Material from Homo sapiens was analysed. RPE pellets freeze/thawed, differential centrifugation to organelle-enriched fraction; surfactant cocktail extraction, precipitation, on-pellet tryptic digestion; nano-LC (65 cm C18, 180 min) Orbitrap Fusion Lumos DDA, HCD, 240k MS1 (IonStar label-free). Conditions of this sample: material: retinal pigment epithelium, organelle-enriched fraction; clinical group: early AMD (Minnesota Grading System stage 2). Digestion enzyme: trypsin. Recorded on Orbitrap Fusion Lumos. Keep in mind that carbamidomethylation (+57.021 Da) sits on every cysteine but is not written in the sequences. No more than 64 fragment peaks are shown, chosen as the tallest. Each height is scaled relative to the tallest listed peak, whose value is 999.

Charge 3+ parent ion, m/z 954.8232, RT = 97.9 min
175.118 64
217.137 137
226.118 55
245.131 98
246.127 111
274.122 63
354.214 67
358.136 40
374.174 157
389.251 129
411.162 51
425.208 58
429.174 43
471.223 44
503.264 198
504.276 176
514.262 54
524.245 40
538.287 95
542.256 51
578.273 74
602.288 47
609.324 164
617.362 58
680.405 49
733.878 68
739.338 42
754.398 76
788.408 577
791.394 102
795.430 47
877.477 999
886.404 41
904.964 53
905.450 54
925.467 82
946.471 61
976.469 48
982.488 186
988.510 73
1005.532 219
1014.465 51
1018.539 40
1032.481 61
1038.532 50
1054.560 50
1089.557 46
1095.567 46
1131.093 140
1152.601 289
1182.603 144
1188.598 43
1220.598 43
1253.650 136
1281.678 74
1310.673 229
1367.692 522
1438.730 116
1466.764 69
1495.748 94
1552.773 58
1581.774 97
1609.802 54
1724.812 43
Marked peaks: 175.12 = y1, 217.14 = a2, 245.13 = b2, 354.21 = internal PQK, 374.17 = b3, 578.27 = y6, 602.29 = b5, 680.41 = internal PQKVNI, 733.88 = y16^2, 788.41 = y8, 791.39 = b15^2, 904.96 = y19^2, 925.47 = y9, 982.49 = y10, 1018.54 = y21^2, 1054.56 = b9, 1095.57 = y11, 1131.09 = y23^2, 1182.60 = y12, 1188.60 = y24^2, 1281.68 = b11, 1466.76 = y16, 1581.77 = b15
Peptide matches:
1. MLEIDPQKVNIN(+0.98)GGAVSLGHPIGMSGAR - secure
Mods: deamidation on N12
Elemental formula: C122H204N36O39S2
Calculated monoisotopic mass: 2861.4528 Da
Mass error: -1.7 ppm
Intensity explained: 34%
Protein's organism: Homo sapiens
Observed mass: 2861.448 Da
Residues the ladder does not order: M1-L2, P6-Q7, K8-V9, N10-I11, G13-A15, P21-I22, G23-A27